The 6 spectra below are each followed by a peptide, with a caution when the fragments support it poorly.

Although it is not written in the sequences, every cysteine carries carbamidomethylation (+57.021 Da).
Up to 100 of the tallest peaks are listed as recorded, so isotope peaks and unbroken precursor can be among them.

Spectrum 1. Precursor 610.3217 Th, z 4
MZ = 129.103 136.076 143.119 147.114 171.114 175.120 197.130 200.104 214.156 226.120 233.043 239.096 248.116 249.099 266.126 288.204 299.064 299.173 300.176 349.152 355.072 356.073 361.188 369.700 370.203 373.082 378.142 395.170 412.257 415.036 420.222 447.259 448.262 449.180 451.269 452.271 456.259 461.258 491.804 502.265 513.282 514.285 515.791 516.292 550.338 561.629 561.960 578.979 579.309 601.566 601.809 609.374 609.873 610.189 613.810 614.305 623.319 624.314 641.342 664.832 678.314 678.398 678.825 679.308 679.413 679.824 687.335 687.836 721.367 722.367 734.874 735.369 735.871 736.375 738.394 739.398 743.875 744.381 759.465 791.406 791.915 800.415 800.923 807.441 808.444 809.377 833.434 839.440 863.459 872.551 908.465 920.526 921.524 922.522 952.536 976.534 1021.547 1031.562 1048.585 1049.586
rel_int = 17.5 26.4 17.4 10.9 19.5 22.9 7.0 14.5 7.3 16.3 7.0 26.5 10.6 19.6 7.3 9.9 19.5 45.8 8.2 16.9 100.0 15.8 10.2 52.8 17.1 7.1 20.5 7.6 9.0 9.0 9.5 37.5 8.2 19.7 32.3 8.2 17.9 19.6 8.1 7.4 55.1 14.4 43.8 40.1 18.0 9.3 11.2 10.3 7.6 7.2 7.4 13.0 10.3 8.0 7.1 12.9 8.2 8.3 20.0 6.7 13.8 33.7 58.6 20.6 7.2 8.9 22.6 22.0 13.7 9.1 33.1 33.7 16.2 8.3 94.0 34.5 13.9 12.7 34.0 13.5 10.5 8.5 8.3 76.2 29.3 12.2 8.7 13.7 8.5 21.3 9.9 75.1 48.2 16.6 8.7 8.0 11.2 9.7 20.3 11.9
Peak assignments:
immonium Y: 136.076
y1: 175.120
y2: 288.204
internal-VAQ: 299.173
internal-VAQ M+1: 300.176
internal-VAQL: 412.257
y3: 451.269
y3 M+1: 452.271
y8-H2O^2: 515.791
y8-H2O^2 M+1: 516.292
y4: 550.338
b10-NH3^2: 601.809
y5: 678.398
b6: 735.369
b6 M+1: 736.375
y6: 807.441
y6 M+1: 808.444
y7: 920.526
y7 M+1: 921.524
y7 M+2: 922.522
y8-NH3: 1031.562
y8: 1048.585
y8 M+1: 1049.586
Putative IDs:
1) (carb)-NITVTYRDGRVAQLEQVYIR selected as M+1	50%
2) (carb)-N(deam)ITVTYRDGRVAQLEQVYIR	30%
3) none of these	20%
The 1 Da shift has two readings: isotope or deamidation.
Neutral mass: 2437.258 Da (M+1 peak)
Likely interfering peptide: QHEAPSNRPLNELLTPQGPSPR (4+, m/z 610.32): b2 266.126, b3 395.170, y4 456.259, y5 513.282, y6 641.342, y7 738.394, y8 839.440

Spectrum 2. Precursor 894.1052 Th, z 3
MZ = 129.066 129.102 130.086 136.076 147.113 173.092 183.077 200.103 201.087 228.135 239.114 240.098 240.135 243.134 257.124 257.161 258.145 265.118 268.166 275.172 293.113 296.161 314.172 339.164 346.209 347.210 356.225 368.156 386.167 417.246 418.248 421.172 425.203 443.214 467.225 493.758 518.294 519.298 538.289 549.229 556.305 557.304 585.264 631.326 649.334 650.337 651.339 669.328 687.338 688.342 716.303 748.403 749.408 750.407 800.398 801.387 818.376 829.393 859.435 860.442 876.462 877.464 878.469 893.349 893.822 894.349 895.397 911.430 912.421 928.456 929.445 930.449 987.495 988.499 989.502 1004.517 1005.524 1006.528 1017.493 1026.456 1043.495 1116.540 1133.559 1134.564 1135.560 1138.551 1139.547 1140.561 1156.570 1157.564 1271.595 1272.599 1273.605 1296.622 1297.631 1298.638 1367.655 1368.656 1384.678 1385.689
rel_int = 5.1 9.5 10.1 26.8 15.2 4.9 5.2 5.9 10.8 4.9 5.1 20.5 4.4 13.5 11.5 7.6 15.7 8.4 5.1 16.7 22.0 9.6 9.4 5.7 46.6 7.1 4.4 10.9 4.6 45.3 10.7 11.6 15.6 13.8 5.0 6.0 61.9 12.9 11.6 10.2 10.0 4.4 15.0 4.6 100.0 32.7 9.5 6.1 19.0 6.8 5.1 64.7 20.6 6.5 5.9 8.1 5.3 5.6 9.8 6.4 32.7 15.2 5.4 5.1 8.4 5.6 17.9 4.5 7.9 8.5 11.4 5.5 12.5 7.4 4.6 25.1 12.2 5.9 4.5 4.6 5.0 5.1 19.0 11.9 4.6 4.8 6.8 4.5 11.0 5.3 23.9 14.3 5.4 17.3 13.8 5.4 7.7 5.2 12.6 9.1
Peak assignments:
y1-H2O: 129.102
y1-NH3: 130.086
immonium Y: 136.076
y1: 147.113
a2: 173.092
b2-H2O: 183.077
internal-AQ: 200.103
b2: 201.087
internal-NL: 228.135
internal-LE: 243.134
internal-QQ: 257.124
y2-H2O: 257.161
y2-NH3: 258.145
internal-YE-CO: 265.118
y2: 275.172
internal-YE: 293.113
b3-H2O: 296.161
b3: 314.172
y3: 346.209
y3 M+1: 347.210
internal-EQQ-H2O: 368.156
internal-EQQ: 386.167
y4: 417.246
y4 M+1: 418.248
internal-YEQ: 421.172
b4-H2O: 425.203
b4: 443.214
y9-H2O^2: 493.758
y5: 518.294
y5 M+1: 519.298
b5-H2O: 538.289
internal-YEQQ: 549.229
y6-H2O: 631.326
y6: 649.334
y6 M+1: 650.337
y6 M+2: 651.339
b6-H2O: 669.328
b6: 687.338
b6 M+1: 688.342
y7: 748.403
y7 M+1: 749.408
y7 M+2: 750.407
b7: 801.387
y8-NH3: 859.435
y8-NH3 M+1: 860.442
y8: 876.462
y8 M+1: 877.464
y8 M+2: 878.469
b8-H2O: 911.430
b8-NH3: 912.421
b8: 929.445
b8 M+1: 930.449
y9-NH3: 987.495
y9-NH3 M+1: 988.499
y9-NH3 M+2: 989.502
y9: 1004.517
y9 M+1: 1005.524
y9 M+2: 1006.528
b9-NH3: 1026.456
y10-NH3: 1116.540
y10: 1133.559
y10 M+1: 1134.564
y10 M+2: 1135.560
b10-H2O: 1138.551
b10-NH3: 1139.547
b10: 1156.570
b10 M+1: 1157.564
b11: 1271.595
b11 M+1: 1272.599
b11 M+2: 1273.605
y11: 1296.622
y11 M+1: 1297.631
y11 M+2: 1298.638
b12-NH3: 1367.655
b12-NH3 M+1: 1368.656
b12: 1384.678
b12 M+1: 1385.689
Putative IDs:
1) EALELMNQNLDIYEQQVMTAAQK	99%
Modifications: none | Error: +2.0 ppm | Source protein: Biotinidase (BTD, P43251) | Neutral mass: 2679.294 Da | Residues the ladder does not order: E1-A2, L5-M6, N9-L10

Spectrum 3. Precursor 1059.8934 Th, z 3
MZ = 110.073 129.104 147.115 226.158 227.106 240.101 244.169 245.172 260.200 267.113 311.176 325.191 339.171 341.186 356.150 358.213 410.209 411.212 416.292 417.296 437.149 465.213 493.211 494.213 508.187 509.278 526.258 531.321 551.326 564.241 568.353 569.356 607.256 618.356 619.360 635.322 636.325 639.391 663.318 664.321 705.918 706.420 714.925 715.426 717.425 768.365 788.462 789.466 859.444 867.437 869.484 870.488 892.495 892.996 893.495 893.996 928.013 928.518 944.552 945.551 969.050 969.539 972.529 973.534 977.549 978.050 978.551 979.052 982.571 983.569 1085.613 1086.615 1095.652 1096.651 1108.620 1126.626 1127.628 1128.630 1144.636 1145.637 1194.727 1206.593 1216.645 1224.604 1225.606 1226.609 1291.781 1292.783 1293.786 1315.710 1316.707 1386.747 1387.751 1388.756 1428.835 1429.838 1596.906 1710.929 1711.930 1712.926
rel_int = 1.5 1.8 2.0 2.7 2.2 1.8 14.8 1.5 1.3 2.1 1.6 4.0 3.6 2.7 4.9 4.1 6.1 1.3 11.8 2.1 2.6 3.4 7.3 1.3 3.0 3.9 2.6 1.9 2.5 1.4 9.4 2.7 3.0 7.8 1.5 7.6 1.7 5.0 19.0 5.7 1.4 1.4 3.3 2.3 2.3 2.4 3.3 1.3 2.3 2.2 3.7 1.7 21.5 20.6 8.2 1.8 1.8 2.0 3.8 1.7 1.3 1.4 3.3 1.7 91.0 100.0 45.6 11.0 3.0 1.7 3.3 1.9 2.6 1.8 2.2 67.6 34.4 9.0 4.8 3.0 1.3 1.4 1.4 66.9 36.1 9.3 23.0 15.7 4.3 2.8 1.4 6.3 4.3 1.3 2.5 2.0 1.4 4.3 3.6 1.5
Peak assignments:
immonium H: 110.073
y1-H2O: 129.104
y1: 147.115
y2-H2O: 226.158
y2: 244.169
y2 M+1: 245.172
internal-PLN: 325.191
y3-NH3: 341.186
y3: 358.213
y5-NH3: 551.326
y5: 568.353
y5 M+1: 569.356
y6: 639.391
y8: 869.484
y8 M+1: 870.488
y16^2: 892.495
y16^2 M+1: 892.996
y16^2 M+2: 893.495
y16^2 M+3: 893.996
y17^2: 928.013
y17^2 M+1: 928.518
y18^2: 977.549
y18^2 M+1: 978.050
y18^2 M+2: 978.551
y18^2 M+3: 979.052
y9: 982.571
y9 M+1: 983.569
y10: 1095.652
y10 M+1: 1096.651
b9-H2O: 1206.593
b9: 1224.604
b9 M+1: 1225.606
b9 M+2: 1226.609
Putative IDs:
1) YHTFYNELRVAPDEHPILLTEAPLNPK	90%
Modifications: none | Error: +9.1 ppm | Source protein: Beta-actin-like protein 2 (ACTBL2, Q562R1) | Neutral mass: 3176.658 Da | Residues the ladder does not order: Y1-R9, P12-I17, T20-E21, P23-L24

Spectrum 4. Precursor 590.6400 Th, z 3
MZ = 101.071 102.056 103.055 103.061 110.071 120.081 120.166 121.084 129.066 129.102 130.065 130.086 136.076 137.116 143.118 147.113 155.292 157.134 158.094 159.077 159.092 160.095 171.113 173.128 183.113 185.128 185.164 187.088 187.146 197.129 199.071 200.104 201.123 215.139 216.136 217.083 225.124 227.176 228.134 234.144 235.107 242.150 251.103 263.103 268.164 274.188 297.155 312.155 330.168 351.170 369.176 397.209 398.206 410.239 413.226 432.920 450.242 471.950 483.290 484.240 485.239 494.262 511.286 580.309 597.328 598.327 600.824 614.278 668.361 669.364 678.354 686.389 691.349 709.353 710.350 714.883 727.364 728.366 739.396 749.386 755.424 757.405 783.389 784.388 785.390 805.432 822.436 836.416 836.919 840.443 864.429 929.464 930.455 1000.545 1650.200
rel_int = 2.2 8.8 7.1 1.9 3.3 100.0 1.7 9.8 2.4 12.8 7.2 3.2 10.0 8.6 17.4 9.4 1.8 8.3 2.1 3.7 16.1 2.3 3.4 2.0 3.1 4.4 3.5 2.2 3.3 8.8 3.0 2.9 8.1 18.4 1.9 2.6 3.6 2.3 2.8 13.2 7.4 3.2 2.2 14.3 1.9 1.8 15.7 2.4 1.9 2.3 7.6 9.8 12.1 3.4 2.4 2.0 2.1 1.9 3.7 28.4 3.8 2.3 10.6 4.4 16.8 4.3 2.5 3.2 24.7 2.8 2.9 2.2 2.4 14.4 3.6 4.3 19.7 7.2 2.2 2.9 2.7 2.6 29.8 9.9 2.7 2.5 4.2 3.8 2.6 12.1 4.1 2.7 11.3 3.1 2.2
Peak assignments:
immonium Q: 101.071
immonium E: 102.056
immonium F: 120.081
immonium F M+1: 121.084
y1-H2O: 129.102
y1-NH3: 130.086
immonium Y: 136.076
y1: 147.113
internal-AI-CO: 157.134
a2: 171.113
internal-IS-CO: 173.128
internal-IS-H2O: 183.113
internal-AI: 185.128
internal-SE-H2O: 199.071
internal-AQ: 200.104
internal-IS: 201.123
y2-H2O: 216.136
internal-SE: 217.083
y2: 234.144
internal-FD-CO: 235.107
a3: 242.150
internal-SY: 251.103
internal-FD: 263.103
internal-PAQ: 297.155
internal-ISE-H2O: 312.155
internal-ISE: 330.168
y3: 397.209
b4: 398.206
internal-PAQI: 410.239
a5: 483.290
y4: 484.240
y4 M+1: 485.239
b5-NH3: 494.262
b5: 511.286
b6-H2O: 580.309
y5: 597.328
y5 M+1: 598.327
y6: 668.361
y6 M+1: 669.364
b7-H2O: 709.353
b7-H2O M+1: 710.350
b7: 727.364
b7 M+1: 728.366
y7: 783.389
y7 M+1: 784.388
y7 M+2: 785.390
b8-H2O: 822.436
b8: 840.443
y8: 930.455
Putative IDs:
1) TPAQISELFDAISYSK	99%
Modifications: none | Error: +5.6 ppm | Source protein: Aminopeptidase N (ANPEP, P15144) | Neutral mass: 1768.898 Da | Residues the ladder does not order: T1-Q4, S6-E7

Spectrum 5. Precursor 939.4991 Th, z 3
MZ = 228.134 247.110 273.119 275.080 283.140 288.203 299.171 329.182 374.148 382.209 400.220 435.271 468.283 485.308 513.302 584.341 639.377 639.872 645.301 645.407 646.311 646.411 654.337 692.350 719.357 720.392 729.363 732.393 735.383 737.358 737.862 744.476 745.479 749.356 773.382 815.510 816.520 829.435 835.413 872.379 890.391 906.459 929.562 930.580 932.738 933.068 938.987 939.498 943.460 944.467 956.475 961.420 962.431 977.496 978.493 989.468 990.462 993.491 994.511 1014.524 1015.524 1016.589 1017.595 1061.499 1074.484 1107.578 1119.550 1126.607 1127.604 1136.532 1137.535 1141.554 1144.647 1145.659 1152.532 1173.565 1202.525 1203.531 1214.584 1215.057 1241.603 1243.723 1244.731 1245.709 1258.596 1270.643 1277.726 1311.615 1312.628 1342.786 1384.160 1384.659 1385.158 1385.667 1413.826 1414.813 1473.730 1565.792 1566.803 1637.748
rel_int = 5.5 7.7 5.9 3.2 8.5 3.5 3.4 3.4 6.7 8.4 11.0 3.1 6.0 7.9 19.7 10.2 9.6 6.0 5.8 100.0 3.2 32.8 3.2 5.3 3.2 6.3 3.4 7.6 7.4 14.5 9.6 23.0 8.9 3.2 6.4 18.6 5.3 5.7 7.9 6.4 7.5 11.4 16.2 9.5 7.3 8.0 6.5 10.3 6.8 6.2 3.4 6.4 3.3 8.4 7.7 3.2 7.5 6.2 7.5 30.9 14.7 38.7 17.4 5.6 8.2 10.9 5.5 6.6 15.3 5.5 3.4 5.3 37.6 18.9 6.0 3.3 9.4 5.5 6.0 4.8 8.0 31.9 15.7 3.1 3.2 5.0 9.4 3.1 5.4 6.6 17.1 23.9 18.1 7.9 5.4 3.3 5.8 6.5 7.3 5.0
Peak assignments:
internal-NI: 228.134
internal-SNA: 273.119
y2: 288.203
internal-NIA: 299.171
internal-LTN: 329.182
b4-H2O: 382.209
b4: 400.220
y3: 435.271
a5: 485.308
b5: 513.302
b6: 584.341
y5: 645.407
y5 M+1: 646.411
b7-NH3: 654.337
y6: 744.476
y6 M+1: 745.479
y7: 815.510
y7 M+1: 816.520
b9: 829.435
y8: 929.562
y9: 1016.589
y9 M+1: 1017.595
y21-H2O^2: 1107.578
y10: 1144.647
y10 M+1: 1145.659
b12: 1173.565
y11: 1243.723
y11 M+1: 1244.731
y12: 1342.786
y13: 1413.826
b15: 1473.730
Putative IDs:
1) ALTNIASGTSEQTQAVVQSNAVPLFLR selected as M+1	80%
2) none of these	20%
Neutral mass: 2815.475 Da (M+1 peak)

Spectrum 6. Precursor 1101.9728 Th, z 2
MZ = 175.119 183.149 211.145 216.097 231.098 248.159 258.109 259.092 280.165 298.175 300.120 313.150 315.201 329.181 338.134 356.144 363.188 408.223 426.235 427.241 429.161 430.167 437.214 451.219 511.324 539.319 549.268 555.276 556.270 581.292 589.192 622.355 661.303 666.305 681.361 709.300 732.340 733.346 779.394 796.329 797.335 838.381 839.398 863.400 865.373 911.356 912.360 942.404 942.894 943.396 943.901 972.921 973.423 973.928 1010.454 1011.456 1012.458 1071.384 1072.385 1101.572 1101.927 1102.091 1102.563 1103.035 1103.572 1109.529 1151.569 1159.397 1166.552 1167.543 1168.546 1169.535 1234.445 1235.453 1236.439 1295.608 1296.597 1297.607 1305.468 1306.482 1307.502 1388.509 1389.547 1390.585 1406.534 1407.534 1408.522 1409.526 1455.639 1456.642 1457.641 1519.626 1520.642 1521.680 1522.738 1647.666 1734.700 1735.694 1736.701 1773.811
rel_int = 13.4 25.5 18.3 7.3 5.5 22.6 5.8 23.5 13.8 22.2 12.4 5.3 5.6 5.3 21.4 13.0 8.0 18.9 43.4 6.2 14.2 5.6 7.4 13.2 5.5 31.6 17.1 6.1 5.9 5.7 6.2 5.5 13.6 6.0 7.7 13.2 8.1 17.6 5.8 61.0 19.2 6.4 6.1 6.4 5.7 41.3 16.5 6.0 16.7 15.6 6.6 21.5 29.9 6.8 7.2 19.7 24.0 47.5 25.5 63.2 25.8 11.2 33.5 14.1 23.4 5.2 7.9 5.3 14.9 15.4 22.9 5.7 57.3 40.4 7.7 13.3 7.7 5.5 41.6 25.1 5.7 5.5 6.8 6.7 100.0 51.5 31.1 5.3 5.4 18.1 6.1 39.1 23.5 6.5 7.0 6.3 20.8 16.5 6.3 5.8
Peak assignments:
internal-PL-CO: 183.149
internal-PL: 211.145
internal-SQ: 216.097
a2: 231.098
y2: 248.159
b2: 259.092
internal-PLS-H2O: 280.165
internal-PLS: 298.175
internal-LSQ: 329.181
b3-H2O: 338.134
b3: 356.144
y3: 363.188
internal-PLSQ: 426.235
internal-PLSQ M+1: 427.241
b4-H2O: 451.219
internal-PLSQI: 539.319
y4: 549.268
b5: 556.270
b6-H2O: 666.305
y5: 709.300
b7-H2O: 779.394
y6: 796.329
y6 M+1: 797.335
y7: 911.356
y7 M+1: 912.360
y16^2: 972.921
y16^2 M+1: 973.423
y16^2 M+2: 973.928
y8: 1071.384
y8 M+1: 1072.385
y9: 1234.445
y9 M+1: 1235.453
y10: 1305.468
y10 M+1: 1306.482
y11-H2O: 1388.509
b12-NH3: 1390.585
y11: 1406.534
y11 M+1: 1407.534
y12: 1519.626
y12 M+1: 1520.642
y13: 1647.666
y14: 1734.700
y14 M+1: 1735.694
y14 M+2: 1736.701
Putative IDs:
1) EEPLSQITAYCN(deam)SCWDTK	99%
Modifications: deamidation on N12 | Error: +3.0 ppm | Source protein: E3 ubiquitin-protein ligase RNF213 (RNF213, Q63HN8) | Neutral mass: 2201.931 Da | Residues the ladder does not order: T17-K18

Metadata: The analysed material came from Homo sapiens. Frag. method: HCD.